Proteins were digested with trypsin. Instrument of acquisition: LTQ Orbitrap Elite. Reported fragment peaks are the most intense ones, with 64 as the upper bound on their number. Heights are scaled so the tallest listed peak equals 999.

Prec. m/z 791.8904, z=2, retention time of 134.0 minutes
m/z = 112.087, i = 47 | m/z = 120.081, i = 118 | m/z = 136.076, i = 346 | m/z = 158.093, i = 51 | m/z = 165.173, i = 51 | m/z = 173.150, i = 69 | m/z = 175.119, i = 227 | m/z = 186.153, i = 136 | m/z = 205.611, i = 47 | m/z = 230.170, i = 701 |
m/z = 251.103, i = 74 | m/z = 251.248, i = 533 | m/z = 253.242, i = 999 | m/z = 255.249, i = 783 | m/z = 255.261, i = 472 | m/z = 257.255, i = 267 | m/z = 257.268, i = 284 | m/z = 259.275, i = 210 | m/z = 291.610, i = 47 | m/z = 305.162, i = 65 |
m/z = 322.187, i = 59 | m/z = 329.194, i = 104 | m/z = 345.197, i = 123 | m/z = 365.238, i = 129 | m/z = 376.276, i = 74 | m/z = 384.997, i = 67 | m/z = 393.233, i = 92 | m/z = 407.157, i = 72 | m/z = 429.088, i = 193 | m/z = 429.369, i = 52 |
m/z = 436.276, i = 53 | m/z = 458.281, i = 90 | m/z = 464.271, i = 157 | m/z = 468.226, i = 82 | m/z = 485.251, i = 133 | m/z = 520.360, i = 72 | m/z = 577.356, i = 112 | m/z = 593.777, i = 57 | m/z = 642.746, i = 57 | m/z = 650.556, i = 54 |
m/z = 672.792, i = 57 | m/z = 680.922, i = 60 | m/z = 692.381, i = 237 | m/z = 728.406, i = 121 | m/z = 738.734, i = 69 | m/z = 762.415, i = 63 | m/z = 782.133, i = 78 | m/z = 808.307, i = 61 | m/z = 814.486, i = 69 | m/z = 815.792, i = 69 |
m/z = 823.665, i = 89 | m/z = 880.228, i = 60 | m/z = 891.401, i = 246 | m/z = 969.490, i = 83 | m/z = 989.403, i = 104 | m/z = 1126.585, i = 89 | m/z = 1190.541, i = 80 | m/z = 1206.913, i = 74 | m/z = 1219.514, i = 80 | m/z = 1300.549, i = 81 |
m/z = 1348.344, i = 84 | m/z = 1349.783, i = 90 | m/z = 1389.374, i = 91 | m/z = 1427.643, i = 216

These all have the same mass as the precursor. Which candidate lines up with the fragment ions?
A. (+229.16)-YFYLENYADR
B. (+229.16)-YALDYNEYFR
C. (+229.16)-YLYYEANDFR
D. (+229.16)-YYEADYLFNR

Best fit: B
Per candidate, the matched b and y ions number 3 for A, 10 for B, 4 for C and 3 for D.

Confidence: secure, 99%
Annotated peaks: whole tag 230.170; imm. Y 136.076; y6 891.401; b4 692.381; y1 175.119; b2 464.271; y3 485.251; a1 365.238; imm. F 120.081; b3 577.356; y7-NH3 989.403; b1 393.233; b6 969.490; y3-NH3 468.226; y9 1190.541; internal-YNE 407.157; y2-NH3 305.162; y2 322.187; a2 436.276; y1-NH3 158.093; imm. R-NH3 112.087